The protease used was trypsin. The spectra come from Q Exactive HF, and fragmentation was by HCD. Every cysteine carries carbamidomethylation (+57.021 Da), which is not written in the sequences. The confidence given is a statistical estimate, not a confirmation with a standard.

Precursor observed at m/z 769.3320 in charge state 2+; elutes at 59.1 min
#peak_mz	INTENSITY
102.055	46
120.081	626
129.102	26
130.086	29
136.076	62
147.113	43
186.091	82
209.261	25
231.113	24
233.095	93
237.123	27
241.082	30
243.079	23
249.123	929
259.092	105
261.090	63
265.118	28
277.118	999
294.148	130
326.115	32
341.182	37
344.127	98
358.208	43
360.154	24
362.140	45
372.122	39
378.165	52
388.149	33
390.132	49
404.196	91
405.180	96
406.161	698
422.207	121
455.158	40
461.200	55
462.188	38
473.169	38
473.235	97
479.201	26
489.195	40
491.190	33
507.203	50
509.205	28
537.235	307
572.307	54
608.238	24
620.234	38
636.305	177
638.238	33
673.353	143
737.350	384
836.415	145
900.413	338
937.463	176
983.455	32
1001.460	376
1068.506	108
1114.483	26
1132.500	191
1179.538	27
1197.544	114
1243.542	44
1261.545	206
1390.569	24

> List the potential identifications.
FEEMTYTVDQM(+15.99)K
Confidence: 99%
Alternatives: none

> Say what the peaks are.
147.113 is y1+, 294.148 is y2+, 422.207 is y3+, 537.235 is y4+, 636.305 is y5+, 737.350 is y6+, 900.413 is y7+, 1001.460 is y8+, 1132.500 is y9+, 1261.545 is y10+, 277.118 is b2+, 406.161 is b3+, 129.102 is y1-H2O+, 130.086 is y1-NH3+, 358.208 is y3-CH4SO+, 404.196 is y3-H2O+, 405.180 is y3-NH3+, 473.235 is y4-CH4SO+, 572.307 is y5-CH4SO+, 673.353 is y6-CH4SO+, 836.415 is y7-CH4SO+, 937.463 is y8-CH4SO+, 983.455 is y8-H2O+, 1068.506 is y9-CH4SO+, 1114.483 is y9-H2O+, 1197.544 is y10-CH4SO+, 1243.542 is y10-H2O+, 388.149 is b3-H2O+, 620.234 is b5-H2O+, 249.123 is a2+, 378.165 is a3+, 233.095 is MT internal, 237.123 is TY-CO internal, 241.082 is EE-H2O internal, 243.079 is EM-H2O internal, 259.092 is EE internal, 261.090 is EM internal, 265.118 is TY internal, 344.127 is EMT-H2O internal, 362.140 is EMT internal, 372.122 is EEM-H2O internal, 390.132 is EEM internal, 102.055 is imm. E, 120.081 is imm. F, 136.076 is imm. Y

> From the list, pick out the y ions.
y1, y2, y3, y4, y5, y6, y7, y8, y9 and y10.

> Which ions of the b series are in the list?
b2 and b3.

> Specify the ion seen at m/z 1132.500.
At m/z 1132.500 the ion is y9+, which denotes the last 9 residues (MTYTVDQMK), charge 1+.

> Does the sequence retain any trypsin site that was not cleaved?
No missed sites.